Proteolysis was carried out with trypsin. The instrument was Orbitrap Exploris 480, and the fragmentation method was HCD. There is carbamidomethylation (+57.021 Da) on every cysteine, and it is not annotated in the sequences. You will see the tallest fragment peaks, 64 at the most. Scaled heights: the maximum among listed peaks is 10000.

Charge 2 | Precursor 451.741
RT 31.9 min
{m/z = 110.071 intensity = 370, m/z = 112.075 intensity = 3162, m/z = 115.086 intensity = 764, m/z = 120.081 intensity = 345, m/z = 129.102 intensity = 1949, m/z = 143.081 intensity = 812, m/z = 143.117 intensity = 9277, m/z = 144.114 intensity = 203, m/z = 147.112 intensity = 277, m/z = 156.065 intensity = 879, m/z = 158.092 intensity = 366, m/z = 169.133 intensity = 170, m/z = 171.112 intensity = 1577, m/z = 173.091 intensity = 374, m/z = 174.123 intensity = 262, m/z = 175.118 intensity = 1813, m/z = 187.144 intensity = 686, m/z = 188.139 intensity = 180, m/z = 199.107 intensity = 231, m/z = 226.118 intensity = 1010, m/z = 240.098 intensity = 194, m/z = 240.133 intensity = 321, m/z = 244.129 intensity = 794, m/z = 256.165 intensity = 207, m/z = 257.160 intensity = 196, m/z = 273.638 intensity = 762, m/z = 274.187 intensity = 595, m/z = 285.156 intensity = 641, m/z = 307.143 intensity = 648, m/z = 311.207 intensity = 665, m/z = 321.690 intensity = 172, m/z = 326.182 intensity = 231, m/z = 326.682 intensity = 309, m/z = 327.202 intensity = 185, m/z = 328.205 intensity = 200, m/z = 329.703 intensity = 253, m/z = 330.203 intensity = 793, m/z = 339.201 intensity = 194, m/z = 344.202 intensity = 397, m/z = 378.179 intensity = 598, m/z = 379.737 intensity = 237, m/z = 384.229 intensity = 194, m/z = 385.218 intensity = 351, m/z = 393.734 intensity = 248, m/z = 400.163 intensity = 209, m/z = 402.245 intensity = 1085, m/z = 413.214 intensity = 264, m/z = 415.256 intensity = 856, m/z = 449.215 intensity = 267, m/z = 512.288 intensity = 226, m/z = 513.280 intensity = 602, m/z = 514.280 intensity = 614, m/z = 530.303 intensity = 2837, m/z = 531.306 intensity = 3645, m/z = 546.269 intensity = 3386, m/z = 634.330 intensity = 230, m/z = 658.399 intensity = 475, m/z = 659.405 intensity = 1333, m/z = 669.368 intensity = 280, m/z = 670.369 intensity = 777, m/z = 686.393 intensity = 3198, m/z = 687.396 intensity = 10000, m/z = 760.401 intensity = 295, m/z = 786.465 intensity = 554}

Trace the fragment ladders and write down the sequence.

The precursor at m/z 451.741, charge 2+, has a neutral mass of 901.467 Da.

We read the y series from the C-terminus, starting from water plus a proton (19.018):
y1 147.112: +128.094 = K
y2 307.143: +160.031 = C(+57.02)
y3 378.179: +71.036 = A
y4 449.215: +71.036 = A
y5 546.269: +97.054 = P
y7 760.401: +214.132 = a gap that fits L/I + T (order open)
Gap from the last y ion to MH+: 142.07 = maybe A + A

From the N-terminus, the b series, with one proton (1.007) as its origin:
b2 143.081: +142.074 = maybe A + A
b3 244.129: +101.048 = T

Joining the ladders at b 244.129 and y 546.269: 113.08 = L/I

Reading, N- to C-terminus: [142.074 Da]TLPAACK (unresolved stretches are given as masses). L is written for L/I.

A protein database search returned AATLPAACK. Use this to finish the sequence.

142.074: AA, 142.074 by calculation
The peptide's calculated mass is 901.469 Da.

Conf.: near certain, 99%
Peaks accounted for: 115.086 a2 | 129.102 y1-H2O | 143.081 b2 | 147.112 y1 | 226.118 b3-H2O | 244.129 b3 | 273.638 y5^2 | 307.143 y2 | 339.201 b4-H2O | 378.179 y3 | 449.215 y4 | 546.269 y5 | 760.401 y7